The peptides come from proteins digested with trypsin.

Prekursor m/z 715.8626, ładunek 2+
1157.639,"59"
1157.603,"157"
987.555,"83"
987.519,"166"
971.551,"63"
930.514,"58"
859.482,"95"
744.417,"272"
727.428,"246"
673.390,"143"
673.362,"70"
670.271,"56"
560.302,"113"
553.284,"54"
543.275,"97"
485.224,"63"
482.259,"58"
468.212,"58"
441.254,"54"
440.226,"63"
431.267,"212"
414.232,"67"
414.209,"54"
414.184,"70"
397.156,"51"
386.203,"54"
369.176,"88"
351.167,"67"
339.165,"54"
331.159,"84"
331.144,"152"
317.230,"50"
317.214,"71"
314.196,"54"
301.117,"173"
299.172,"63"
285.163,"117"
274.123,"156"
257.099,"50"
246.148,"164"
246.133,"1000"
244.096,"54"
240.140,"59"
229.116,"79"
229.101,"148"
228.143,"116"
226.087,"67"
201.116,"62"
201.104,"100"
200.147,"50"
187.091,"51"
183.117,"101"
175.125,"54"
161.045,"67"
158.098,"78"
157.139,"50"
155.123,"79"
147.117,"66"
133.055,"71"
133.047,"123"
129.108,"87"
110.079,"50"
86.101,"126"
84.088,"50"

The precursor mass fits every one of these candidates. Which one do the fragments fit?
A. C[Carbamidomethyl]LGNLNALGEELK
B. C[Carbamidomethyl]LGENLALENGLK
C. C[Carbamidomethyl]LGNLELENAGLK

B
In terms of matched b and y ions, the counts are 4 for A, 10 for B and 6 for C.

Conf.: 0.99
Ion assignments: 246.13: a2, 744.42: y7, 431.27: y4, 301.12: int(GEN), 1157.60: y11, 274.12: b2, 331.14: b3, 673.39: y6, 133.05: a1, 560.30: y5, 543.28: y5-NH3, 317.21: y3, 414.23: y4-NH3, 147.12: y1, 299.17: int(NLA), 971.55: y9, 670.27: b6-NH3, 244.10: int(EN)